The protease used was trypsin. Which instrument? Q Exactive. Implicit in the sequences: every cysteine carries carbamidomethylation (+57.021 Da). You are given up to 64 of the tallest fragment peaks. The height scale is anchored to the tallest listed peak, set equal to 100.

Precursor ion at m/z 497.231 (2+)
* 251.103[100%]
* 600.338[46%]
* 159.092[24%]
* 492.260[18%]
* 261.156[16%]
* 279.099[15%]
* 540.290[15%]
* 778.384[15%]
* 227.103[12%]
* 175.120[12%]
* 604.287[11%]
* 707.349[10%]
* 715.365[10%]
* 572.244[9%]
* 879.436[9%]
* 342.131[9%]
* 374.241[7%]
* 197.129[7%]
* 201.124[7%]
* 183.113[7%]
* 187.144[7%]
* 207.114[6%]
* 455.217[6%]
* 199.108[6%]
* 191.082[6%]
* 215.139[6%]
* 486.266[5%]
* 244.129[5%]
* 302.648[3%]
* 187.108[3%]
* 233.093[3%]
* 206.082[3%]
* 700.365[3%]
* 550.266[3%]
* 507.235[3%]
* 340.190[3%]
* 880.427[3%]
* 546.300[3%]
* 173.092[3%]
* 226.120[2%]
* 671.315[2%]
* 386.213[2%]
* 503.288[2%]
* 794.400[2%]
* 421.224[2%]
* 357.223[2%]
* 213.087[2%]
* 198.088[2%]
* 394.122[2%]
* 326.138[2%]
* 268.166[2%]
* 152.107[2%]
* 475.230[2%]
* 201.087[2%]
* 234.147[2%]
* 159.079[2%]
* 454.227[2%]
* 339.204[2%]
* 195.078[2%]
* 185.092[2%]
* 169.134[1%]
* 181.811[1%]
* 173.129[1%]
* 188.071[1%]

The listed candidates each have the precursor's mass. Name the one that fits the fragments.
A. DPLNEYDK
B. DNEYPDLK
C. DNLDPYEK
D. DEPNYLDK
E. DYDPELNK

Choice E (DYDPELNK). b and y ions matched to peaks: 1 for A, 0 for B, 0 for C, 1 for D and 7 for E.

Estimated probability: 99%
Peak assignments: y2 261.16, y3 374.24, y4 503.29, y5 600.34, y6 715.37, b2 279.10, b3 394.12, y2-NH3 244.13, a2 251.10, internal-DP-CO 185.09, internal-PE-CO 199.11, internal-DP 213.09, internal-PE 227.10, internal-PEL 340.19, internal-DPE 342.13, internal-DPEL 455.22
Looks chimeric with: LTATNPYGR (2+), giving y1 175.12, b2 215.14, y4 492.26, y6 707.35, y7 778.38, y8 879.44